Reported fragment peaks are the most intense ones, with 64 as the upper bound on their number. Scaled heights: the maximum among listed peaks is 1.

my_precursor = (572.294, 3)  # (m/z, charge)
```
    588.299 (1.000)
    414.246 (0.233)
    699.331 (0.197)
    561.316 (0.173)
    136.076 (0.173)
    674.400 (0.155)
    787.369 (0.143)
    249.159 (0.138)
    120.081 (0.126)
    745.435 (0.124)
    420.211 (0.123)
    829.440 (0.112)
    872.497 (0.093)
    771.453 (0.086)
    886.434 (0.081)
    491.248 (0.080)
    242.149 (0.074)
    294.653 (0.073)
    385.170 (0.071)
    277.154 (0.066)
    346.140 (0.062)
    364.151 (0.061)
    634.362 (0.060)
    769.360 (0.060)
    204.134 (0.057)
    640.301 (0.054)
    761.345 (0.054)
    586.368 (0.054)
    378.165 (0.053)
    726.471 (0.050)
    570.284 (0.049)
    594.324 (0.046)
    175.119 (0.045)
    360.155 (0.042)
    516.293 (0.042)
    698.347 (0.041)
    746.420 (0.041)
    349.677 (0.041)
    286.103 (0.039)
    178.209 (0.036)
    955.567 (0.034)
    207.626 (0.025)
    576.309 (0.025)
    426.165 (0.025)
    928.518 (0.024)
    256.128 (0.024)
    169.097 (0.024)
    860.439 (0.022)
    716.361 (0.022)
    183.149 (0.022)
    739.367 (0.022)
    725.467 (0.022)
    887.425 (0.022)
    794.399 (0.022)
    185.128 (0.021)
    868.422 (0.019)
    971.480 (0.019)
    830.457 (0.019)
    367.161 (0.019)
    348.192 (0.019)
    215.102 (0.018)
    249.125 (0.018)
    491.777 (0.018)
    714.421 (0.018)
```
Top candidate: LYFDTFVLQPASEGK
How sure: 99%
Modifications: none | Elemental formula: C81H119N17O24 | Share of listed intensity explained: 63% | Neutral mass: 1713.860 Da
Peak labels:
y6	588.299
y7-NH3	699.331
imm Y	136.076
b6	787.369
a2	249.159
imm F	120.081
y4	420.211
y8	829.440
b7	886.434
y5	491.248
internal LQ	242.149
y6^2	294.653
internal PASE	385.170
b2	277.154
internal FDT-H2O	346.140
internal FDT	364.151
b6-H2O	769.360
y2	204.134
b5	640.301
y6-H2O	570.284
y7-H2O	698.347
y7-H2O^2	349.677
internal YFD	426.165
y9	928.518
internal PAS	256.128
internal PA	169.097
y7	716.361
b7-H2O	868.422
internal TFV	348.192
internal TF	249.125

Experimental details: Species listed for the study: Spodoptera frugiperda and Trichoplusia ni. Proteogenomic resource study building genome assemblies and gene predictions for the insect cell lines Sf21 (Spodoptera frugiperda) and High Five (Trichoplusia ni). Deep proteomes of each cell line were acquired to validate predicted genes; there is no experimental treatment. Conditions of this sample: strain: High Five; material: cells; extract: tryptic peptides, high pH reversed-phase prefractionated; method: MaxQuant Andromeda peak list, HCD FTMS. The peptides result from digestion with trypsin. These are deconvoluted peaks, so an ion of higher charge, the precursor included, can appear at its 1+ m/z.